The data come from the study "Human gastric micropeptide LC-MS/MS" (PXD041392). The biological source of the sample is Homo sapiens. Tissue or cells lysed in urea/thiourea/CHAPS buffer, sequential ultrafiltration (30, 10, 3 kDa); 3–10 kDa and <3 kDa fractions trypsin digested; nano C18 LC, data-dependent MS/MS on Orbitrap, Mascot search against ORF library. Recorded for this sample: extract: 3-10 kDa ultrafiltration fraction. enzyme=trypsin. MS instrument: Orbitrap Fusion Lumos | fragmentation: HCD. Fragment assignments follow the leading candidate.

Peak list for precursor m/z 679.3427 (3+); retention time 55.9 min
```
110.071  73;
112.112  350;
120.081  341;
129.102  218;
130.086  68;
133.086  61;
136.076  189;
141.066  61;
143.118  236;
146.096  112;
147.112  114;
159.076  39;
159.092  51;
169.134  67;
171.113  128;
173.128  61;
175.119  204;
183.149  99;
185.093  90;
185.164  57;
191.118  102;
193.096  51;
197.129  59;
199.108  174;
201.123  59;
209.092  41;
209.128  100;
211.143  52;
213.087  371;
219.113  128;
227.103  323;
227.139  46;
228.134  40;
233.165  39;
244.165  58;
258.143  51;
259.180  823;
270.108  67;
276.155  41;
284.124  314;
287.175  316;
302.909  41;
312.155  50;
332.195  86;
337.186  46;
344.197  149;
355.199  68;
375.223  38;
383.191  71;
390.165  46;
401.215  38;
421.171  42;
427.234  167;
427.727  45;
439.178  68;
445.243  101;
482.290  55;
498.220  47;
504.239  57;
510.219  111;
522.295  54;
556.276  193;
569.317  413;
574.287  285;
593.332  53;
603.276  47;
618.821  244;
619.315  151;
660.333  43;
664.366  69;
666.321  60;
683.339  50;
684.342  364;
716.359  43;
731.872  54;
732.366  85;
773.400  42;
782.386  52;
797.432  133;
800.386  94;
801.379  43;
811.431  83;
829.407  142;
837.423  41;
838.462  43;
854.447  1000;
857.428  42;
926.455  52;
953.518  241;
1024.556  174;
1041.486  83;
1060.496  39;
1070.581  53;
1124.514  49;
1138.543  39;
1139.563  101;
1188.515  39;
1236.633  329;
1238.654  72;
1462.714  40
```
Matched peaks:
y8 854.447
a2 259.180
y5 569.317
PD internal 213.087
y6 684.342
F immonium 120.081
y12 1236.633
EP internal 227.103
b2 287.175
PDA internal 284.124
b5 574.287
y12++ 618.821
y9 953.518
LG-CO internal 143.118
y1 175.119
b5-H2O 556.276
y10 1024.556
EP-CO internal 199.108
b4-H2O 427.234
b3 344.197
y7 797.432
LG internal 171.113
a1 146.096
PEPDA internal 510.219
b4 445.243
b7 800.386
PD-CO internal 185.093
H immonium 110.071
PDAV internal 383.191
GT-H2O internal 141.066
y4 482.290
y14++ 731.872
y13++ 683.339
y8++ 427.727
y8-NH3 837.423
EP-H2O internal 209.092
y5-H2O++ 276.155
AVG internal 228.134
y14 1462.714
GT internal 159.076
Ranked matches: {"(+26)-FLGTEPEPDAVGLDSGHIR": 0.85}
Monoisotopic mass: 2035.0011 Da
Precursor mass error: +2.6 ppm
Share of listed intensity explained: 65%
Cleavages seen: 14 of 18
Protein match: Thiosulfate sulfurtransferase (TST, Q16762)
Protein positions: 188-206